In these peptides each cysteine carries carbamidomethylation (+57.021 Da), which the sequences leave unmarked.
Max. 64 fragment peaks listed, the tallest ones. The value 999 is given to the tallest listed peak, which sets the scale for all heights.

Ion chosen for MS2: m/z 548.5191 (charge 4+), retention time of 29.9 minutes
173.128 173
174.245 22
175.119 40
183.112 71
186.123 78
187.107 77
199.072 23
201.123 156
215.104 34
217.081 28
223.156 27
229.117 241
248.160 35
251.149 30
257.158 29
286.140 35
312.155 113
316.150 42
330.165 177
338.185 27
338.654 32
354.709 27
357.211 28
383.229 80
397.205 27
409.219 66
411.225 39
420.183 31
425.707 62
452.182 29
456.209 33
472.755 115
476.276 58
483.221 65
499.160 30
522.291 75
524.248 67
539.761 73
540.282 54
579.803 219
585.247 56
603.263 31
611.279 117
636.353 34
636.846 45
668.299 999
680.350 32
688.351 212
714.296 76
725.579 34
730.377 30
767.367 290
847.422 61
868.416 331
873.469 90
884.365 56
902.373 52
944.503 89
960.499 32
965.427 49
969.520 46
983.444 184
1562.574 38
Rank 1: ESKEEETSIDVAGKPN(deam)EVTK (95%)
Chemical formula: C91H151N23O39; Monoisotopic mass: 2190.0540 Da; Precursor error: -3.0 ppm; Explained intensity: 29%; Backbone bonds with an ion: 11 of 19; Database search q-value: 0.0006; Protein match: Monocarboxylate transporter 1 (SLC16A1, P53985); Position in protein: 460-479; Measured neutral mass: 2190.047 Da
Identified fragments: {"579.80": "y11++", "688.35": "y6+", "330.17": "int EVT", "472.76": "y9++", "312.16": "int EVT-H2O", "873.47": "y8+", "944.50": "y9+", "714.30": "b6-H2O+", "522.29": "y10++", "476.28": "y4+", "585.25": "b5-H2O+", "902.37": "b8-H2O+", "316.15": "int SID", "286.14": "int DVA", "248.16": "y2+", "636.35": "y12++", "456.21": "b4-H2O+", "603.26": "b5+", "730.38": "y14++", "452.18": "b8-NH3++", "217.08": "b2+", "199.07": "b2-H2O+"}

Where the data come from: Biological source: Homo sapiens. Recorded for this sample: material: retinal pigment epithelium, organelle-enriched fraction; clinical group: no AMD (Minnesota Grading System stage 1). Digest: trypsin. The mass spectrometer was Orbitrap Fusion Lumos.